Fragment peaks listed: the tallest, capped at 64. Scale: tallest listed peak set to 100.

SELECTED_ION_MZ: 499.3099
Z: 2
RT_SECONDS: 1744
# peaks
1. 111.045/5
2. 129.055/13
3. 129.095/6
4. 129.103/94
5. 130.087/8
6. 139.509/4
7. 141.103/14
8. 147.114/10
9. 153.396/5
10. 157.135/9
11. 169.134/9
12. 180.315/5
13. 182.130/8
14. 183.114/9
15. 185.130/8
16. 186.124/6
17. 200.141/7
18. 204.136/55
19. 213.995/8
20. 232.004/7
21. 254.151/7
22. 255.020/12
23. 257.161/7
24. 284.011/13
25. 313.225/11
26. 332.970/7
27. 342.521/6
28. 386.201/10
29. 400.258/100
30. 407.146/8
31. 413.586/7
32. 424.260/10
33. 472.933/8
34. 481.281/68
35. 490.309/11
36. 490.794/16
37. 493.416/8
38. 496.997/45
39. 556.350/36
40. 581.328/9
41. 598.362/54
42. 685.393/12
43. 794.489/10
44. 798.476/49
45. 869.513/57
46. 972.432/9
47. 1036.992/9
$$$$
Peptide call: KALEGVPVGK
Estimated confidence: secure
Matched intensity: 75%
Backbone bonds with an ion: 7 of 9
Taxon: Homo sapiens
Order not shown by the fragments: G5-V6, P7-V8
Fragment matches:
- y1-H2O, 129.103
- y1-NH3, 130.087
- y1, 147.114
- int AL-CO, 157.135
- b2-H2O, 182.130
- b2-NH3, 183.114
- int AL, 185.130
- y2-H2O, 186.124
- b2, 200.141
- y2, 204.136
- int GVP, 254.151
- b3, 313.225
- y4, 400.258
- b4-H2O, 424.260
- b5-H2O, 481.281
- parent-H2O^2, 490.309
- parent-NH3^2, 490.794
- y6, 556.350
- b6-NH3, 581.328
- b6, 598.362
- y7, 685.393
- b8, 794.489
- y8, 798.476
- y9, 869.513

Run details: The sample material stems from Homo sapiens. Protein digestion was performed with trypsin. The spectra were recorded with HCD fragmentation.